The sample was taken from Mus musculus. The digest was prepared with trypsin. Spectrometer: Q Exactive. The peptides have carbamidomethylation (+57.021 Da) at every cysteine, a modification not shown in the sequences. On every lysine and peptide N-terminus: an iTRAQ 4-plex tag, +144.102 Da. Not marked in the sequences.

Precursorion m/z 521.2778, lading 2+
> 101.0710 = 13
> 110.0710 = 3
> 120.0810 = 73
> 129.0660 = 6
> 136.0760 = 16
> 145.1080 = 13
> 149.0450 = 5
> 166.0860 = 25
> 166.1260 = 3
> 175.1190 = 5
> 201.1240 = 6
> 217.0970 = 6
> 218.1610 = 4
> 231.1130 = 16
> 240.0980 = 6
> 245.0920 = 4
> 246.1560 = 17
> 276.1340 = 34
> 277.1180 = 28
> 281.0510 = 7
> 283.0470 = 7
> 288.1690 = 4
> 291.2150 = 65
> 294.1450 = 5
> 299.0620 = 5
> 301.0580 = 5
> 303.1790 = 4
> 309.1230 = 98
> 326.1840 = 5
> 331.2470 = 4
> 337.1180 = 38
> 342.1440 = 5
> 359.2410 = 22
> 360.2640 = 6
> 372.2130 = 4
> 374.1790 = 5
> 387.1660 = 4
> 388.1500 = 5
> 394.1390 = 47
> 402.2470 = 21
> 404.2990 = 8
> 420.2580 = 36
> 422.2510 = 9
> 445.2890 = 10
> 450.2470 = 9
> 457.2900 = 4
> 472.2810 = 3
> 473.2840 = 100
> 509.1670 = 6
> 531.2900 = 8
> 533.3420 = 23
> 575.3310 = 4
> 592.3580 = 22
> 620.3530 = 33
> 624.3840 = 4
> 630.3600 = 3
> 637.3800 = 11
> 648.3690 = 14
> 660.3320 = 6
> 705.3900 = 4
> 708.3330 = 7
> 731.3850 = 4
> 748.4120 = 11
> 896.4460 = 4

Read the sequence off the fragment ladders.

The neutral mass is 1040.541 Da for the 2+ precursor at m/z 521.2778.

The b series is read from the N-terminus and starts from a proton (1.007):
b1 246.1560: +245.1487 = T with the terminal +144.10
b2 359.2410: +113.0850 = L/I
b3 473.2840: +114.0430 = N
b4 620.3530: +147.0690 = F
b5 748.4120: +128.0590 = Q
Spacing between the final b ion and MH+ minus water: 275.13 = a gap that fits F + Q (order open)

Putting the steps together: TLNFQ[275.13]. This is not a full sequence. L = Leu or Ile.

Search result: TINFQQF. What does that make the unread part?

275.13 = QF (calculated 275.127)
Total: 1040.541 Da calculated, 1040.541 Da from the precursor.

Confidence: secure, 98%
Explained peaks: 166.0860: y1; 294.1450: y2; 246.1560: b1; 359.2410: b2; 473.2840: b3; 620.3530: b4; 748.4120: b5; 276.1340: y2-H2O; 277.1180: y2-NH3; 731.3850: b5-NH3; 218.1610: a1; 331.2470: a2; 445.2890: a3; 592.3580: a4; 101.0710: imm Q; 120.0810: imm F; 145.1080: whole tag